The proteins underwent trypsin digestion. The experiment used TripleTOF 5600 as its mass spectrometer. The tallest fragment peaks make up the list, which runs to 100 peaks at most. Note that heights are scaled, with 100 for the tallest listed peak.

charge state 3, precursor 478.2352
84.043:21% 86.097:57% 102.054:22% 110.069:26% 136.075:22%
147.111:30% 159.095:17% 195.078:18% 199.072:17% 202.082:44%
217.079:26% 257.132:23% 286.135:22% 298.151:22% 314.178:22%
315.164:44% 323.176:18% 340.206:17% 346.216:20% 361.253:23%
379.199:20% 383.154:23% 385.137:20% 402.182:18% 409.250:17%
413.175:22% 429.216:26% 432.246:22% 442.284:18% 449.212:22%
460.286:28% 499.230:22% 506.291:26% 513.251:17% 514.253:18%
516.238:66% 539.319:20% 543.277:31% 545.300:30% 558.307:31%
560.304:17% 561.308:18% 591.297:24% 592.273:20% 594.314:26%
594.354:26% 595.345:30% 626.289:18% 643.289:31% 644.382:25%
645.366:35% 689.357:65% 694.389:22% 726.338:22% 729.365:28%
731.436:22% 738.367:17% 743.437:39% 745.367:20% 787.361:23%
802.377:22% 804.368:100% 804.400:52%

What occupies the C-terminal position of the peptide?
K, lysine.

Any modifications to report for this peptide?
Negative.

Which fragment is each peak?
147.111  y1
432.246  y4
560.304  y5
689.357  y6
804.368  y7
202.082  b2
315.164  b3
429.216  b4
516.238  b5
543.277  y5-NH3
787.361  y7-NH3
726.338  b7-H2O
86.097  imm(L/I)
102.054  imm(E)

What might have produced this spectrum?
1) SNLNSLDEQEGVK, probability 0.99

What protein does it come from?
Gamma-glutamylcyclotransferase (GGCT, O75223), residues 89 to 101.

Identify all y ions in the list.
y1, y4, y5, y6 and y7.

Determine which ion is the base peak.
The identity of the m/z 804.368 peak is y7: the last 7 residues (DEQEGVK), charge 1+.